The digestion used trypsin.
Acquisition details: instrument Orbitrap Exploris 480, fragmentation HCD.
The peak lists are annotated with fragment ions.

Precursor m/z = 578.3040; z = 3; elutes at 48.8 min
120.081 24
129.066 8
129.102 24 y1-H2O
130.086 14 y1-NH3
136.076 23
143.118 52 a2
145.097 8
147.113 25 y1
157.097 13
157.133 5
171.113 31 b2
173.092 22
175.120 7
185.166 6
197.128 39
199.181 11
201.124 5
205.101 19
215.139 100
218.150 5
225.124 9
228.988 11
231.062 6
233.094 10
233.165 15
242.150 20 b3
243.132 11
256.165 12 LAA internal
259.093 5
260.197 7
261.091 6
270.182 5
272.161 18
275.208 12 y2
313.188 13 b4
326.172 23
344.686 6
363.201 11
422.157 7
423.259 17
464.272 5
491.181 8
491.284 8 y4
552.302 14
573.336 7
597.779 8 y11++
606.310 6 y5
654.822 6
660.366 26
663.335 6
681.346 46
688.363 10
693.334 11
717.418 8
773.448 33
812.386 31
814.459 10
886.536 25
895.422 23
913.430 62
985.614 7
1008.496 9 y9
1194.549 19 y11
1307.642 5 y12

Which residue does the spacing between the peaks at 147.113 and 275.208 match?
The residue matching the gap of 128.095 is lysine (K), residue mass 128.095.

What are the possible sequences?
GLAAIIGEDSLSDTDKK
Probability: 99%

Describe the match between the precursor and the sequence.
Expected m/z 578.3036; deviation +0.6 ppm.